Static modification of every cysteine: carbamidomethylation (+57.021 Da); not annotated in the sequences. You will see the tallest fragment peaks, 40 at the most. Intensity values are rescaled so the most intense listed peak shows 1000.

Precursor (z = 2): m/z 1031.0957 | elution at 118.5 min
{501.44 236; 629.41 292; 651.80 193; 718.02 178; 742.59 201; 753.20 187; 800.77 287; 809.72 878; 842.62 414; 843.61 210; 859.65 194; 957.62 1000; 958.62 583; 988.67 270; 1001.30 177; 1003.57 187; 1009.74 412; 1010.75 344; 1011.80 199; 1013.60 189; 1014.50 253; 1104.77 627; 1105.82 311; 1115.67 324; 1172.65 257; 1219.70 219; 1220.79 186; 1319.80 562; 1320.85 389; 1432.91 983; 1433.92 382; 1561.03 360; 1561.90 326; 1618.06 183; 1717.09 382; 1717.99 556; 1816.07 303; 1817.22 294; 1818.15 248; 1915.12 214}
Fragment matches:
ion	m/z
y5	501.44
y6 +Q	629.41
y7 +I	742.59
y11	1104.77
y12 +D	1219.70
b7	842.62
b8 +D	957.62
b10 +GT	1115.67
b11 +G	1172.65
b12 +F	1319.80
b13 +I	1432.91
b14 +Q	1561.03
b15 +G	1618.06
b16 +V	1717.09
b17 +V	1816.07
b18 +V	1915.12
b7 M+1	843.61
b8 M+1	958.62
y11 M+1	1105.82
y12 M+1	1220.79
b12 M+1	1320.85
b13 M+1	1433.92
b14 M+1	1561.90
b17 M+1	1817.22
Ranked matches:
1) IAFLQLRDGTGFIQGVVVK: high
Chemical formula: C96H157N25O25
Bond coverage: 11 of 18
Source protein: Asparagine--tRNA ligase (asnS, P39772)
Protein positions: 31-49
Order taken from the database: I1-R7, G9-T10

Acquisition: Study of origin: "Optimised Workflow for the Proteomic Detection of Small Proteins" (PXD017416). Sampled organism(s): Bacillus subtilis subsp. subtilis str. 168. Sample conditions: strain: 168 trp+; material: cells; extract: Lys-C digest; method: LTQ Orbitrap Elite, CID. Fragmented using CID. MS2 resolution: low (0.5 m/z tolerance).